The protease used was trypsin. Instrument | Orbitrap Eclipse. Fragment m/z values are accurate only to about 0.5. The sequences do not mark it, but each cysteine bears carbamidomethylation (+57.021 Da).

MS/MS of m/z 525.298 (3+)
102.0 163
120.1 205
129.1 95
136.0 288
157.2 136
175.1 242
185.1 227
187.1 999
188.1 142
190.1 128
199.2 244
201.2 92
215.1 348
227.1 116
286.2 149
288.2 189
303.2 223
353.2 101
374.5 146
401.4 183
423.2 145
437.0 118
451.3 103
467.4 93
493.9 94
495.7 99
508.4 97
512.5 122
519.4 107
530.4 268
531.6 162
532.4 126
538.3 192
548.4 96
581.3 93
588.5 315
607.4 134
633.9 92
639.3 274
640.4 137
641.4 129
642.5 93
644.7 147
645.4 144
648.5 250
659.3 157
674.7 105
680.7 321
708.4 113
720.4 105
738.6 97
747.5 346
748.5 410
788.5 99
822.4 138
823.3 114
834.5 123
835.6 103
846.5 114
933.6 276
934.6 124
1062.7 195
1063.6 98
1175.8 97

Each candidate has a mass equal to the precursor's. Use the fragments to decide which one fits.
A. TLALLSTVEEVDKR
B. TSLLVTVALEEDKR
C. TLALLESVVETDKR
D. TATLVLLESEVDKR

TLALLESVVETDKR, choice C.

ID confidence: 99%
Explained peaks: y1 at 175.1, y2 at 303.2, y5 at 648.5, y6 at 747.5, y6 2+ at 374.5, y7 at 846.5, y8 at 933.6, y8 2+ at 467.4, y9 at 1062.7, y10 at 1175.8, y10 2+ at 588.5, y12 2+ at 680.7, b2 at 215.1, b3 at 286.2, b5 at 512.5, y1-H2O at 157.2, y3-NH3 at 401.4, a2 at 187.1, y8 13C at 934.6, y9 13C at 1063.6